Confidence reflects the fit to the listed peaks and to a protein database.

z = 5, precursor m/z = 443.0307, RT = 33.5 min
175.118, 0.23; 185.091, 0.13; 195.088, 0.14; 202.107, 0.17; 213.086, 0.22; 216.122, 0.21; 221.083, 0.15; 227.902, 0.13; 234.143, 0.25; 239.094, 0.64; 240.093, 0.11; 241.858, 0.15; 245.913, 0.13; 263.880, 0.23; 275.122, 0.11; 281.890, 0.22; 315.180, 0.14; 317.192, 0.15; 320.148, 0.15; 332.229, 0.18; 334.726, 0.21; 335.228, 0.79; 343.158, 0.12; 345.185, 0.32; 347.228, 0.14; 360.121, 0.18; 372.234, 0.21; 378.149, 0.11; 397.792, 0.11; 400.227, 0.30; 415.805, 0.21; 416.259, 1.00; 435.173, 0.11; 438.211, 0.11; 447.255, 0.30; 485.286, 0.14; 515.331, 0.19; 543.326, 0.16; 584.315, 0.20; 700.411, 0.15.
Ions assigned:
345.185: b3+
447.255: y4+
584.315: y5+
515.331: a5+
332.229: y3+
543.326: b5+
317.192: a3+
Potential peptides: {"RSTVVPDM[+15.9949]IGHTFAVHN[+0.9840]GKK": "50%", "none of these": "50%"}
Precursor neutral mass: 2210.117 Da

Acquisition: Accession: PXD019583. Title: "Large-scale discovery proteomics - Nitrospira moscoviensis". Sample organism: Nitrospira moscoviensis. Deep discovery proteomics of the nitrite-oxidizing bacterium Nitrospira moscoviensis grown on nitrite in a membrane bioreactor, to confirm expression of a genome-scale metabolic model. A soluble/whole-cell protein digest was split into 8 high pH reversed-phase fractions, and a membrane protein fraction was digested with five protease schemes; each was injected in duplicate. Sample conditions: run type: fraction series; strain: M-1; genome: NZ_CP011801.1; material: cells; medium: NOB mineral salts medium with nitrite; setting: membrane bioreactor, steady state; extract: soluble protein fraction, high pH reversed-phase fractionated; fraction: high pH fraction 6. Enzyme: trypsin. The instrument used was Q Exactive.